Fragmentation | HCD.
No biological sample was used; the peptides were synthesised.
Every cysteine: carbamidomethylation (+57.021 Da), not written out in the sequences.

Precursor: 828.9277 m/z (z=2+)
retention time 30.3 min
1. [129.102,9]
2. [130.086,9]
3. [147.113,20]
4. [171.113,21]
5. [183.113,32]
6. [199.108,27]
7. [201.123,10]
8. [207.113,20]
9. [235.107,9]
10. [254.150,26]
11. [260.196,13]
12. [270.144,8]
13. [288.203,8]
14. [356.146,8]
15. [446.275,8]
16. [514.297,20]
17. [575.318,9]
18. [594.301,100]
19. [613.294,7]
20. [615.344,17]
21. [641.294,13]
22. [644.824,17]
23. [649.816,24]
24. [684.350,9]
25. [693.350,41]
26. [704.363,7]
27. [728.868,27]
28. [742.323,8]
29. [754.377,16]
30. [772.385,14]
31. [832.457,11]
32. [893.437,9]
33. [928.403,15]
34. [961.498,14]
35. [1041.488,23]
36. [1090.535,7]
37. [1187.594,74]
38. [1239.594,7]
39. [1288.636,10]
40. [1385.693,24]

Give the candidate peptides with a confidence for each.
ISAPTPEEKEEWIK
Assignment confidence: high, 99%

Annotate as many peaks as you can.
594.30	y9^2+
1187.59	y9
693.35	y11^2+
183.11	b2-H2O
728.87	y12^2+
199.11	int PT
254.15	b3-H2O
1385.69	y11
171.11	int PT-CO
147.11	y1
644.82	y10^2+
772.39	y13^2+
961.50	y7
260.20	y2
832.46	y6
201.12	b2
1288.64	y10
129.10	y1-H2O
684.35	y11-H2O^2+
130.09	y1-NH3
575.32	y4
446.28	y3
742.32	int PEEKEE
270.14	int APT
356.15	int PEE
704.36	y5
1090.54	y8

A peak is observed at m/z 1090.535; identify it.
m/z 1090.535 = y8; the last 8 residues (EEKEEWIK), charge 1+.

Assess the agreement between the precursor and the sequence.
The computed m/z is 828.9276; the error is therefore +0.1 ppm.

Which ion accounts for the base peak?
m/z: 594.301 | Ion: y9^2+ | Description: the last 9 residues (PEEKEEWIK), charge 2+

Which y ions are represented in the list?
y1, y2, y3, y4, y5, y6, y7, y8, y9, y10, y11, y12 and y13.